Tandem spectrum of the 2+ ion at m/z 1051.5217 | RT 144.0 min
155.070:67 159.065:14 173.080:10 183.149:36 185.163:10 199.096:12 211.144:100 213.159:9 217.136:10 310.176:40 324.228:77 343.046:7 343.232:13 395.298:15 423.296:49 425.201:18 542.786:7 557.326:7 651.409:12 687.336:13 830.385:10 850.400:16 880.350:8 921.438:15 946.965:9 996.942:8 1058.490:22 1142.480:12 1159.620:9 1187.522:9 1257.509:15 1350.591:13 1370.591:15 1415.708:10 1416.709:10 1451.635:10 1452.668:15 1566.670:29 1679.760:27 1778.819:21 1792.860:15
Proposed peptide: PLIVIDTYEHAYYVDYK, 90%
Modifications: none | Calculated mass: 2101.0408 Da | Precursor mass error: -5.7 ppm | Matched intensity: 70% | Bonds covered: 13 of 16 | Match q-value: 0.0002 | Source protein: Superoxide dismutase [Fe] (sodB, O67470) | Neutral mass: 2101.029 Da | Order taken from the database: P1-L2, Y13-V14, Y16-K17
Annotated peaks:
| m/z | ion |
|---|---|
| 183.149 | a2 |
| 185.163 | int IV-CO |
| 211.144 | b2 |
| 213.159 | int IV |
| 310.176 | y2 |
| 324.228 | b3 |
| 395.298 | a4 |
| 423.296 | b4 |
| 425.201 | y3 |
| 651.409 | b6 |
| 687.336 | y5 |
| 850.400 | y6 |
| 921.438 | y7 |
| 1058.490 | y8 |
| 1187.522 | y9 |
| 1350.591 | y10 |
| 1415.708 | b12 |
| 1416.709 | b12 iso1 |
| 1451.635 | y11 |
| 1566.670 | y12 |
| 1679.760 | y13 |
| 1778.819 | y14 |
| 1792.860 | b15 |

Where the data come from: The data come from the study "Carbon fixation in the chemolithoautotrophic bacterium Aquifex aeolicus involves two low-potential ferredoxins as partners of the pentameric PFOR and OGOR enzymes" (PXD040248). Material from Aquifex aeolicus was analysed. Sample details: strain: VF5; material: cells; medium: SME mineral medium with thiosulfate under H2/CO2; time: late exponential phase; extract: total protein extract (5% SDS), S-Trap digestion. The sample was digested using trypsin. Instrument: Q Exactive (fragmentation by HCD).